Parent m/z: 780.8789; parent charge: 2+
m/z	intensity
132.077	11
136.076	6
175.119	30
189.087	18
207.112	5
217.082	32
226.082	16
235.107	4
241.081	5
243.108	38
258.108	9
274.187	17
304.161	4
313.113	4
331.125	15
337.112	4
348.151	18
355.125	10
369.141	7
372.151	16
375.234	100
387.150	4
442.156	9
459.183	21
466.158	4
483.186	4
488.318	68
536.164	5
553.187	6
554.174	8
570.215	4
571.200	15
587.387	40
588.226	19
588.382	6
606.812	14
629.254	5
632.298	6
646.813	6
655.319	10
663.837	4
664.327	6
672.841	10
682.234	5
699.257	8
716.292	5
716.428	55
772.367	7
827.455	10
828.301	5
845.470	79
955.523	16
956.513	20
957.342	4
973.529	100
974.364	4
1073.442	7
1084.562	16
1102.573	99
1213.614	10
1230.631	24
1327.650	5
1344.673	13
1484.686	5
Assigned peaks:
ion	m/z
y1 +R	175.119
y2 +V	274.187
y3 +T	375.234
y4 +I	488.318
y5 +V	587.387
y6 +E	716.428
y7 +E	845.470
y8 +Q	973.529
y9 +E	1102.573
y10 +Q	1230.631
y11 +N	1344.673
y11++	672.841
b2 +SE	217.082
b3 +N	331.125
b4 +Q	459.183
b5 +E	588.226
b8 +QEE	974.364
b9 +V	1073.442
y7-H2O	827.455
y8-H2O	955.523
y9-H2O	1084.562
y10-NH3	1213.614
y10-H2O++	606.812
y11-NH3	1327.650
y11-H2O++	663.837
y11-NH3++	664.327
b3-H2O	313.113
b4-NH3	442.156
b5-H2O	570.215
b5-NH3	571.200
b6-NH3	699.257
b7-NH3	828.301
b8-NH3	957.342
a2	189.087
prec-NH3++	772.367
internal-NQ	243.108
internal-QE	258.108
internal-EQE-H2O	369.141
internal-ENQ	372.151
internal-EQE	387.150
Top candidate: SENQEQEEVITVR
Conf.: firm
Could also be: n/a
Chemical formula: C63H105N19O27
Intensity explained: 84%
Cleavages seen: 11 of 12
Taxon: Homo sapiens
Stretches of unproven order: S1-E2

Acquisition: The sample under study is from Homo sapiens. Fragmentation: HCD.